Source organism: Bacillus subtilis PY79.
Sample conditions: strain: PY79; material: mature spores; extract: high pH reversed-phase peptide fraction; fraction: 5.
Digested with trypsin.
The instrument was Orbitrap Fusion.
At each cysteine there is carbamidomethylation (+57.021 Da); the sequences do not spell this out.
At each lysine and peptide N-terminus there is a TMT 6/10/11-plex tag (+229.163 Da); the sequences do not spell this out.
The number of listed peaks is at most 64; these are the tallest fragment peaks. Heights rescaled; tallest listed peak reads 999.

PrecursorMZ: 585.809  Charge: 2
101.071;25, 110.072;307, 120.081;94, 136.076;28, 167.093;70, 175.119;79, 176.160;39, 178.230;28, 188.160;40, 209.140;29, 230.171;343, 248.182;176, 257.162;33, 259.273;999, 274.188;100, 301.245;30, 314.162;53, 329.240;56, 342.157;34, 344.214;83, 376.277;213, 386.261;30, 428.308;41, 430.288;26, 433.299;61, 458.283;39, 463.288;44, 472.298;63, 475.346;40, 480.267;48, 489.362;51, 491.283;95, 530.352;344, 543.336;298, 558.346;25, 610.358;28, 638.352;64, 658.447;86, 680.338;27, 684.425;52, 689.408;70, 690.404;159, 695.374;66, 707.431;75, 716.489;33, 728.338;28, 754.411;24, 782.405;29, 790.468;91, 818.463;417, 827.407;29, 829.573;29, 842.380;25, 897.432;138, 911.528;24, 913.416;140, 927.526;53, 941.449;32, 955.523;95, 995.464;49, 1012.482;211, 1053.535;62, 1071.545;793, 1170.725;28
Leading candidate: NFFGSDRV (confidence 0.90)
Mods: only the fixed ones
Molecular formula: C50[13C]4H80N13[15N]O15
Theoretical neutral mass: 1169.6032 Da
Share of listed intensity explained: 18%
Cleavages seen: 7 of 7
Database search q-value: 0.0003
Protein match: Succinate dehydrogenase iron-sulfur subunit (sdhB, P08066)
Location: 246-253
Assignments: immonium F = 120.081 | cleaved tag = 230.171 | y2-NH3 = 257.162 | y2 = 274.188 | b1 = 344.214 | a2 = 463.288 | b2 = 491.283 | a3 = 610.358 | b3 = 638.352 | y6 = 680.338 | b4 = 695.374 | a5 = 754.411 | b5 = 782.405 | y7 = 827.407 | b6 = 897.432 | b7 = 1053.535